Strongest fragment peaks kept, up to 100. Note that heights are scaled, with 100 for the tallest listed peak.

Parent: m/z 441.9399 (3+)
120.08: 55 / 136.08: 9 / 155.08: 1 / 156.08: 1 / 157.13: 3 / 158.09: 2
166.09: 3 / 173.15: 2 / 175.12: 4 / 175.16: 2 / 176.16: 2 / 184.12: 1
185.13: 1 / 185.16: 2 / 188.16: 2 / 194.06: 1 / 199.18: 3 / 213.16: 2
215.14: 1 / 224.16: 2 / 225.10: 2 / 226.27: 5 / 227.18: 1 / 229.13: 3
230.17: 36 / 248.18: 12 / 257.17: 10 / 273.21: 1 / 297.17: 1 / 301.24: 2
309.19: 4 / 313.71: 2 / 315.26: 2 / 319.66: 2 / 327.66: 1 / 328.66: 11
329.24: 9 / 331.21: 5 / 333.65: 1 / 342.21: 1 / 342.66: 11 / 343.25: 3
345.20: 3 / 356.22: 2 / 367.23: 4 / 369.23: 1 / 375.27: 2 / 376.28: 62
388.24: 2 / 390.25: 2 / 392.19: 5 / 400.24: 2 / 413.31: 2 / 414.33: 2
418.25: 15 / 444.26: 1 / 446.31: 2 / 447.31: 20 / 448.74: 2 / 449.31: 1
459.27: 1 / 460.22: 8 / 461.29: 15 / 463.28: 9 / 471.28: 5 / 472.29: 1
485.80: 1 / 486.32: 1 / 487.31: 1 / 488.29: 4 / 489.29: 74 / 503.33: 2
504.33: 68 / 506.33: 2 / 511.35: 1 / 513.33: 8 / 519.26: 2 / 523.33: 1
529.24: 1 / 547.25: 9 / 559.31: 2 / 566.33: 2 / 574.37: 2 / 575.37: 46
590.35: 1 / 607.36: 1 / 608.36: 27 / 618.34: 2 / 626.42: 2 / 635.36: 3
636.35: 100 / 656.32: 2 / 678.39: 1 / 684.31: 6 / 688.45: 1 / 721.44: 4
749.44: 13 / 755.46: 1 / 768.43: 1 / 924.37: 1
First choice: (tmt)-TSAFIAGAK(tmt) (confidence 99%)
PTMs: a TMT 6/10/11-plex tag on the N-terminus and a TMT 6/10/11-plex tag on K9 | Molecular formula: C55[13C]8H104N12[15N]2O16 | Error: +1.1 ppm | Cleavages seen: 8 of 8 | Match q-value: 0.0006 | Source protein: Activating signal cointegrator 1 complex subunit 3 (ASCC3, Q8N3C0) | Organism: Homo sapiens
Fragment ions: 376.28 = y1, 447.31 = y2, 224.16 = y2++, 504.33 = y3, 575.37 = y4, 688.45 = y5, 331.21 = b1, 418.25 = b2, 489.29 = b3, 636.35 = b4, 749.44 = b5, 487.31 = y3-NH3, 400.24 = b2-H2O, 471.28 = b3-H2O, 618.34 = b4-H2O, 390.25 = a2, 461.29 = a3, 608.36 = a4, 721.44 = a5, 157.13 = internal IA-CO, 185.13 = internal IA, 120.08 = immonium F, 230.17 = intact tag

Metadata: The sample was obtained from Homo sapiens. Sample conditions: strain: SaOS-2; material: osteosarcoma cells; tmt mix: MST4 overexpression and empty vector control, three replicates each. The protease used was trypsin. Data were collected with HCD fragmentation on Orbitrap Fusion.